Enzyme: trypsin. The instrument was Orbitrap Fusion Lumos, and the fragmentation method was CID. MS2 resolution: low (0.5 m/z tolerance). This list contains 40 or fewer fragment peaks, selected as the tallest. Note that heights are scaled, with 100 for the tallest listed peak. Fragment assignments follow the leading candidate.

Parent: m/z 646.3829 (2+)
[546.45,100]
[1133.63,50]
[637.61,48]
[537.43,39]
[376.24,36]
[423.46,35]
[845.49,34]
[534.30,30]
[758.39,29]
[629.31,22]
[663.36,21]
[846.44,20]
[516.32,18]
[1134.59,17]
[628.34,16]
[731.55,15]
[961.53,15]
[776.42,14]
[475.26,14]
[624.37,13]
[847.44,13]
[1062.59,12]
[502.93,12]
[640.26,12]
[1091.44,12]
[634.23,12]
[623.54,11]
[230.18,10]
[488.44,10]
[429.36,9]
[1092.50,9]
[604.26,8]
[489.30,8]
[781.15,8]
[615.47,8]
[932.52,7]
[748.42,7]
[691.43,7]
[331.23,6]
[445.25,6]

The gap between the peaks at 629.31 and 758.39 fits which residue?
The match is glutamate (E): gap 129.08, residue mass 129.04.

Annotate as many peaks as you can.
331.23 [b_1] | 376.24 [y_1] | 445.25 [b_2] | 516.32 [b_3] | 534.30 [y_3] | 629.31 [b_4] | 637.61 [precursor-H2O²⁺] | 663.36 [y_4] | 758.39 [b_5] | 776.42 [y_5] | 847.44 [y_6] | 961.53 [y_7]

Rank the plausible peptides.
[TMT6plex]-TNAIEGTK[TMT6plex]
Conf.: firm, 99%

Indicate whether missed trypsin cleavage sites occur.
Zero.